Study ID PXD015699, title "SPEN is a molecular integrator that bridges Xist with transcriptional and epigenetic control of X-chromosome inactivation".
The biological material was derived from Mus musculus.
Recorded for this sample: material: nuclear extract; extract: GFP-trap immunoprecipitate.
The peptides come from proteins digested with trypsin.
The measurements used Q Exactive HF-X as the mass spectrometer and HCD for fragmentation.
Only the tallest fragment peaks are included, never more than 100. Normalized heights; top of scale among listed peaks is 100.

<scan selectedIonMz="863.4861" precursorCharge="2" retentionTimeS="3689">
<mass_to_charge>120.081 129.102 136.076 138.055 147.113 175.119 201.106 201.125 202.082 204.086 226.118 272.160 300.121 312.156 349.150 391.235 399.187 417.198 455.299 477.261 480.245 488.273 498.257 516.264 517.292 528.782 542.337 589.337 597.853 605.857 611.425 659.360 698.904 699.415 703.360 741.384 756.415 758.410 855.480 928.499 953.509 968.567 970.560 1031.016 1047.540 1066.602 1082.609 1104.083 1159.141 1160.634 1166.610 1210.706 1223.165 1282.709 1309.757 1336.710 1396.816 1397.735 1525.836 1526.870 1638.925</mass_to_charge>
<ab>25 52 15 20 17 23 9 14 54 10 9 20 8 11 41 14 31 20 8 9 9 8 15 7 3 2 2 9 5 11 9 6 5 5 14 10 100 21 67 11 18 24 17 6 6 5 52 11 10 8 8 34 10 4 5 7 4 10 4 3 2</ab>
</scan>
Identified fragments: 175.12 y1, 201.13 b2, 312.16 b3-H2O, 399.19 b4-H2O, 417.20 b4, 455.30 VKNI internal, 477.26 b9-NH3++, 488.27 a5, 498.26 b5-H2O, 516.26 b5, 605.86 y10++, 659.36 y5, 698.90 y12++, 741.38 b7-NH3, 756.42 y6, 758.41 b7, 855.48 y7, 968.57 y8, 970.56 b9, 1082.61 y9, 1210.71 y10, 1309.76 y11, 1396.82 y12, 1525.84 y13
Peptide: VTESVKNIVPGWLQR
Est. probability: 99%
Modifications: none; Theoretical neutral mass: 1724.9574 Da; Backbone bonds with an ion: 10 of 14; Organism: Mus musculus; Measured neutral mass: 1724.958 Da
Probable co-eluting peptide: SALIIEQRELEDKIHLGEEQLK, charge 3, m/z 864.47; its peaks: 147.11 y1, 272.16 b3, 703.36 y6, 953.51 y8, 1397.74 b12